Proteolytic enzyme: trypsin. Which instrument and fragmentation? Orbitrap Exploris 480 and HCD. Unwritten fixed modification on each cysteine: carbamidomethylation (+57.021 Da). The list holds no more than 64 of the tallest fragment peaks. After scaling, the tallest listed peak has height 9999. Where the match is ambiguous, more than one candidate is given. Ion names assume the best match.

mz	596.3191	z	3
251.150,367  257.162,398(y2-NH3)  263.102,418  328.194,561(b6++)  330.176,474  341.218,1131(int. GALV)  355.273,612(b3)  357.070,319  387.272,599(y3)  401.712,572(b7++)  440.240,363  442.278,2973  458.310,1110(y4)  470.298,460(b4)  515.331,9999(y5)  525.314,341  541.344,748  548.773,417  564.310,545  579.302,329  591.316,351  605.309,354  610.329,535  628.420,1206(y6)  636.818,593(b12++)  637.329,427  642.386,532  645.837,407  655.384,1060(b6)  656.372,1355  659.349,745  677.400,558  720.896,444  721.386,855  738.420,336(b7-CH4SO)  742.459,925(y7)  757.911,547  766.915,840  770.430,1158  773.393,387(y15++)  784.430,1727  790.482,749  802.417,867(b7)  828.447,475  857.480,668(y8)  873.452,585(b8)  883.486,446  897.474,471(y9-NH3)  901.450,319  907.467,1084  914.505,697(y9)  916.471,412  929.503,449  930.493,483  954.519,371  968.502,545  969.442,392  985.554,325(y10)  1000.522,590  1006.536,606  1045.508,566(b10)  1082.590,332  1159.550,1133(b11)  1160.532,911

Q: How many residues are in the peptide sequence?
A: Peptide length = 17 residues.

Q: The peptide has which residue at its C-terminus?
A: R (arginine).

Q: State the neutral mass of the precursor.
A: 1785.935 Da. Working: subtract the proton mass 1.00728 from the m/z, then multiply by 3.

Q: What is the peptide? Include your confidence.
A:
1. KLLDQGM[+15.9949]AGDNIGALVR [0.99]

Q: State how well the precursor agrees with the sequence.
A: The error is -2.9 ppm relative to the theoretical m/z of 596.3208.

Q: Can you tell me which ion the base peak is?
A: That's y5 at m/z 515.331, in other words the last 5 residues (GALVR), charge 1+.

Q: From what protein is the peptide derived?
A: Elongation factor Tu 2 (tuf2, Q1D776), residues 266 to 282; the same sequence is also encoded elsewhere (other genes: 1).

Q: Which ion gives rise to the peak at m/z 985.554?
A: The peak at m/z 985.554 is assigned to y10, which represents the last 10 residues (AGDNIGALVR), charge 1+.